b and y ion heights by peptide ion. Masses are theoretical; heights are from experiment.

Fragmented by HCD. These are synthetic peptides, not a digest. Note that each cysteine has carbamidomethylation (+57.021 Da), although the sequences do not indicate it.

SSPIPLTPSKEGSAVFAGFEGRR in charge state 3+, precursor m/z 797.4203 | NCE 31
175.071	22	b2
175.119	46	y1
272.124	101	b3
385.208	50	b4
388.242	14	y3
627.323	13	y12^2+
641.338	9	b13^2+
691.844	19	y13^2+
696.393	10	b7
721.374	11	y6
755.892	15	y14^2+
799.408	16	y15^2+
799.925	12	b16^2+
847.934	348	y16^2+
898.458	118	y17^2+
937.488	11	b19^2+
939.480	17	y8
955.000	51	y18^2+
1003.526	999	y19^2+
1030.520	14	b21^2+
1060.068	36	y20^2+
1108.595	47	y21^2+
1109.585	19	y10

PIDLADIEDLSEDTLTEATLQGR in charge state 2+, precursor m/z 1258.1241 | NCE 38
175.119	88	y1
211.144	212	b2
232.140	72	y2
326.171	999	b3
360.199	69	y3
439.255	242	b4
473.283	75	y4
510.292	120	b5
574.331	109	y5
625.319	311	b6
645.368	233	y6
774.410	91	y7
875.458	120	y8
988.542	73	y9
1089.590	326	y10
1204.617	122	y11
1333.659	120	y12
1420.691	237	y13
1533.776	218	y14
1648.802	103	y15
1777.845	103	y16
1890.929	59	y17

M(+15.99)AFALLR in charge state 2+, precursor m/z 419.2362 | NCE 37
175.119	874	y1
219.080	230	b2
288.203	290	y2
366.148	81	b3
401.287	429	y3
472.324	999	y4
619.393	781	y5
690.430	368	y6

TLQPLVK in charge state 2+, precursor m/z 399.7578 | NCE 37
147.113	771	y1
215.139	327	b2
228.663	17	y4^2+
246.181	999	y2
343.198	26	b3
359.265	305	y3
440.250	8	b4
456.318	856	y4
584.377	40	y5
697.461	23	y6

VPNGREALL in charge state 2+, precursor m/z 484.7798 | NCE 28
132.102	68	y1
197.128	37	b2
245.186	29	y2
311.171	9	b3
362.690	29	b7^2+
419.233	52	b8^2+
435.246	999	y8^2+
658.388	58	y6
724.374	51	b7
772.431	253	y7
837.458	66	b8
869.484	199	y8